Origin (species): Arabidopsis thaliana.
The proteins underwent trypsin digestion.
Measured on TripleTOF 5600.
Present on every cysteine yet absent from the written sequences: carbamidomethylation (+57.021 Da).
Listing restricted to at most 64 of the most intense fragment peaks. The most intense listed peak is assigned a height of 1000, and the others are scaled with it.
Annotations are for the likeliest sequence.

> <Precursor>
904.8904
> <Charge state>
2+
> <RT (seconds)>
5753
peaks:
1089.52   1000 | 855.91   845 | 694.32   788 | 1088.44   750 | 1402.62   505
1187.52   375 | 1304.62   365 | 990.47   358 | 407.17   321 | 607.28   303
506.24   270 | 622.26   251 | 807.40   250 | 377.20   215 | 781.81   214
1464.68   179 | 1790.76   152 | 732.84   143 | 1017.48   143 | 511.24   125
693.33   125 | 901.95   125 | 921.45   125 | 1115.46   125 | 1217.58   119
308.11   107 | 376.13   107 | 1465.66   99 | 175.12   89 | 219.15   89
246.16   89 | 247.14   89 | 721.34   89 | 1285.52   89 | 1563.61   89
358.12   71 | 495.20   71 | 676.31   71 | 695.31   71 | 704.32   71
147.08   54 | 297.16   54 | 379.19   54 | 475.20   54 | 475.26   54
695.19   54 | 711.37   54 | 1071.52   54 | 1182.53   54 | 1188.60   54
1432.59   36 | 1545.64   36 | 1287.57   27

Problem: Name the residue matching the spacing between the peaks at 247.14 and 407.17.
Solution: The step is 160.03; cysteine (C) with carbamidomethylation has residue mass 160.03 and matches it.

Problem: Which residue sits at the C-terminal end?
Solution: R, arginine.

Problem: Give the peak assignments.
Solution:
mz,ion
175.12,y1+ +R
246.16,y2+ +A
377.20,y3+ +M
506.24,y4+ +E
607.28,y5+ +T
694.32,y6+ +S
807.40,y7+ +L
921.45,y8+ +N
1088.44,y9+ +S[Phospho]
1187.52,y10+ +V
1402.62,y12+ +SQ
781.81,y13++ +C
247.14,b2+ +VF
407.17,b3+ +C
622.26,b5+ +SQ
721.34,b6+ +V
1115.46,b9+ +S[Phospho]NL
1432.59,b12+ +STE
1563.61,b13+ +M
676.31,y6-H2O+
990.47,y9-H3PO4+
1089.52,y10-H3PO4+
1217.58,y11-H3PO4+
1304.62,y12-H3PO4+
1464.68,y13-H3PO4+
732.84,y13-H3PO4++
704.32,b6-NH3+
1017.48,b9-H3PO4+
1285.52,b11-H2O+
1465.66,b13-H3PO4+
219.15,a2+
855.91,precursor-H3PO4++
308.11,FC internal
358.12,CSQ-H2O internal
376.13,CSQ internal
475.20,CSQV internal

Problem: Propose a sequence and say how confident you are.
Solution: VFCSQVS[Phospho]NLSTEMAR (99%)

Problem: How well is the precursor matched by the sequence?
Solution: Theoretical m/z = 904.8890, thus error = +1.6 ppm.

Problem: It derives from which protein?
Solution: Enhancer of mRNA-decapping protein 4 (VCS, Q9LTT8), residues 821 to 835; it is shared, with other genes numbering 3.

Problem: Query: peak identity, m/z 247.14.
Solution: m/z 247.14 is b2+: the first 2 residues (VF), charge 1+.

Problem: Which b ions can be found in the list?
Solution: b2, b3, b5, b6, b9, b12 and b13.